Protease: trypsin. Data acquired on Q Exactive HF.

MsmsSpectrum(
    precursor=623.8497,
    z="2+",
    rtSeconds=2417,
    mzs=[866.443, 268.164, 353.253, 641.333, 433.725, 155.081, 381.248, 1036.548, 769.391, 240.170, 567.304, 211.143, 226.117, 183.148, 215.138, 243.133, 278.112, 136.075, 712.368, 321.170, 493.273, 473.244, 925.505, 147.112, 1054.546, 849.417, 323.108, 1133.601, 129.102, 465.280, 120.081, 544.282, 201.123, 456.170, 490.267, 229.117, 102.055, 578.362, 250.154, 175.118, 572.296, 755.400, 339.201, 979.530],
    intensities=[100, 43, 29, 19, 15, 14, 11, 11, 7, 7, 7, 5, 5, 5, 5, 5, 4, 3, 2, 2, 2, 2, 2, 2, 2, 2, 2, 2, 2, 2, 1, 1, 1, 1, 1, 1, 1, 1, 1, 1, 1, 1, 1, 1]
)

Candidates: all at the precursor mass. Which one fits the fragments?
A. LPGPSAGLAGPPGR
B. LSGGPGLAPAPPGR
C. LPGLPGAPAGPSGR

Candidate C: LPGLPGAPAGPSGR. How many b and y ions does each candidate match? 8 for A, 4 for B and 17 for C.

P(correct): 0.99
Identified fragments: 155.081 internal PG | 175.118 y(1) | 183.148 a(2) | 211.143 b(2) | 226.117 internal PGA | 240.170 a(3) | 250.154 b(3)-H2O | 268.164 b(3) | 321.170 y(7)(2+) | 339.201 internal LPGA | 353.253 a(4) | 381.248 b(4) | 433.725 y(10)(2+) | 473.244 y(5) | 490.267 y(11)(2+) | 493.273 internal PGLPGA | 544.282 y(6) | 567.304 y(13)(2+) | 641.333 y(7) | 712.368 y(8) | 769.391 y(9) | 849.417 y(10)-NH3 | 866.443 y(10) | 979.530 y(11) | 1036.548 y(12) | 1133.601 y(13)